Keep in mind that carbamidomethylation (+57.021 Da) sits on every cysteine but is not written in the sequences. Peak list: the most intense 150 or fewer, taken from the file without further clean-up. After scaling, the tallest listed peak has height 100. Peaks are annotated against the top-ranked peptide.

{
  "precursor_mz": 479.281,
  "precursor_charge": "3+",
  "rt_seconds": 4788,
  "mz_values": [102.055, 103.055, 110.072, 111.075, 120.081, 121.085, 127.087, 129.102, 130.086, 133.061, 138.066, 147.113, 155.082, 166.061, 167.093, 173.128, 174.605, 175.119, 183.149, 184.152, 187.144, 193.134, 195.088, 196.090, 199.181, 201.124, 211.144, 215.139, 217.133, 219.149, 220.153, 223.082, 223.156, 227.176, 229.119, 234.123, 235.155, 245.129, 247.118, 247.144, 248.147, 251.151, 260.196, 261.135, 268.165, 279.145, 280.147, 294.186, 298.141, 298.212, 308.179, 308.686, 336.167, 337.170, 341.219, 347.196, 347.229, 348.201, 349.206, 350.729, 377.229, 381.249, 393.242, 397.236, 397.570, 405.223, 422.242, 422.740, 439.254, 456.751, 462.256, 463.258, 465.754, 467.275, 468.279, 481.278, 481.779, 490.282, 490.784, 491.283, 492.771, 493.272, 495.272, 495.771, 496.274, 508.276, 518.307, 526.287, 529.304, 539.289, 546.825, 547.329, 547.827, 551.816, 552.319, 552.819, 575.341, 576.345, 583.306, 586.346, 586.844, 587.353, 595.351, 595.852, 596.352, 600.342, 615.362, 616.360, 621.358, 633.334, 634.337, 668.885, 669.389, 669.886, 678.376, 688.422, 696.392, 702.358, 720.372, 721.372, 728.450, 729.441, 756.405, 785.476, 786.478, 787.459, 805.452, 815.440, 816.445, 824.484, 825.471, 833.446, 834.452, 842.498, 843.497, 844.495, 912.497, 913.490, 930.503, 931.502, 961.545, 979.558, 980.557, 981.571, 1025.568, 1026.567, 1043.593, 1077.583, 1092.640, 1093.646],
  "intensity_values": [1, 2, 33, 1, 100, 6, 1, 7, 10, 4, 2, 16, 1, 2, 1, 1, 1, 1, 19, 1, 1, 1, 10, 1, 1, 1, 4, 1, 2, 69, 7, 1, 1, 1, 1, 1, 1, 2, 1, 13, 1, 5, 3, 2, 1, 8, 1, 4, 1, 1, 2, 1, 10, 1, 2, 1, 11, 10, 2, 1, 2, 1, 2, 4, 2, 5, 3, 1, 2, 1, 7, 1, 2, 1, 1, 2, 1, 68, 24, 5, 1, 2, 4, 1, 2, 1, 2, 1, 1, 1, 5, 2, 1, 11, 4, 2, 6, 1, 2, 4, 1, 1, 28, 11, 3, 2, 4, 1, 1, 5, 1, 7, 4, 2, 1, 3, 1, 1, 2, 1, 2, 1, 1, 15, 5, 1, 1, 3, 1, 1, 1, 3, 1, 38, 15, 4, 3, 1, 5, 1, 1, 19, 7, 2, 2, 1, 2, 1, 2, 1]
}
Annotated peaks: 147.11 y1, 260.20 y2, 347.23 y3, 462.26 y4, 575.34 y5, 688.42 y6, 785.48 y7, 393.24 y7(2+), 842.50 y8, 979.56 y9, 490.28 y9(2+), 1092.64 y10, 546.83 y10(2+), 595.35 y11(2+), 397.24 y11(3+), 668.89 y12(2+), 247.14 b2, 129.10 y1-H2O, 130.09 y1-NH3, 824.48 y8-H2O, 825.47 y8-NH3, 961.55 y9-H2O, 481.28 y9-H2O(2+), 586.35 y11-H2O(2+), 219.15 a2, 127.09 GP-CO internal, 155.08 GP internal, 167.09 HG-CO internal, 173.13 SI-CO internal, 183.15 PI-CO internal, 195.09 HG internal, 199.18 LI-CO internal, 201.12 SI internal, 211.14 PI internal, 217.13 FP-CO internal, 223.16 IH-CO internal, 227.18 LI internal, 229.12 ID internal, 245.13 FP internal, 251.15 IH internal, 268.17 GPL internal, 348.20 PIH internal, 381.25 GPLI internal, 405.22 PIHG internal, 439.25 PLID internal, 495.27 FPIH internal, 526.29 PLIDS internal, 615.36 PIHGPL internal, 110.07 imm(H), 120.08 imm(F), 111.08 imm(H) 13C, 121.09 imm(F) 13C, 184.15 PI-CO internal 13C, 196.09 HG internal 13C, 220.15 a2 13C, 248.15 b2 13C, 349.21 PIH internal 13C, 397.57 y11(3+) 13C, 463.26 y4 13C, 481.78 y9-H2O(2+) 13C, 490.78 y9(2+) 13C, 491.28 y9(2+) 13C2, 496.27 FPIH internal 13C, 547.33 y10(2+) 13C, 547.83 y10(2+) 13C2, 576.35 y5 13C, 586.84 y11-H2O(2+) 13C, 595.85 y11(2+) 13C, 596.35 y11(2+) 13C2, 616.36 PIHGPL internal 13C, 669.39 y12(2+) 13C, 669.89 y12(2+) 13C2, 786.48 y7 13C, 843.50 y8 13C, 844.50 y8 13C2, 980.56 y9 13C, 1093.65 y10 13C
Putative peptide: VFPIHGPLIDSIK
Match confidence: 99%
Could also be: -
Formula: C69H110N16O17
Explained intensity: 84%
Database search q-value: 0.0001
Measured neutral mass: 1434.821 Da

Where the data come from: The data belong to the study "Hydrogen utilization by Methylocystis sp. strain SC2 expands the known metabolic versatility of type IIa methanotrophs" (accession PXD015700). The origin of the sample is Methylocystis hydrogenophila. Sample details: strain: SC2; material: cells. Proteins were digested with trypsin. The instrument was Q Exactive.